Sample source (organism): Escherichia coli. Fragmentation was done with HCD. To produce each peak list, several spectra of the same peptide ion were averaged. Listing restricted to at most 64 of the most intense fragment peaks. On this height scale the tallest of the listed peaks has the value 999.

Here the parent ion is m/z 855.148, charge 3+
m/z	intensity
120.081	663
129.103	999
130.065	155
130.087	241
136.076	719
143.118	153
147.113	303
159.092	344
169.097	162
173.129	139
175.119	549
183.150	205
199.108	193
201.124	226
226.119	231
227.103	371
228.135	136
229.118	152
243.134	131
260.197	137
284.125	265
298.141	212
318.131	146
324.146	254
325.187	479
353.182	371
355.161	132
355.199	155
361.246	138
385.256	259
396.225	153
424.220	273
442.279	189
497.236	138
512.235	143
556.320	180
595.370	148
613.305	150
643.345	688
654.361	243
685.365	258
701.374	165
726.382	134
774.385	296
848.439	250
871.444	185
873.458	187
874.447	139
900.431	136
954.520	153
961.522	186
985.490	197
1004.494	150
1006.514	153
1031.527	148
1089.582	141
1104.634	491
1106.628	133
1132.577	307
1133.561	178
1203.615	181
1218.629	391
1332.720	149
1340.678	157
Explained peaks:
147.11	y1 +K
260.20	y2 +I
361.25	y3 +T
1104.63	y10
701.37	b6
848.44	b7 +F
961.52	b8 +L
1089.58	b9 +Q
1218.63	b10 +E
129.10	y1-H2O
130.09	y1-NH3
298.14	internal PEA
355.20	internal KPE
120.08	imm F
136.08	imm Y
Ranked matches:
1. RPTAFQFLQEIKPEAVAYITIK (90%)
Modifications: none; Backbone bonds with an ion: 9 of 21; Order not fixed by the main ion series: R1-Q6, I11-K12, P13-I19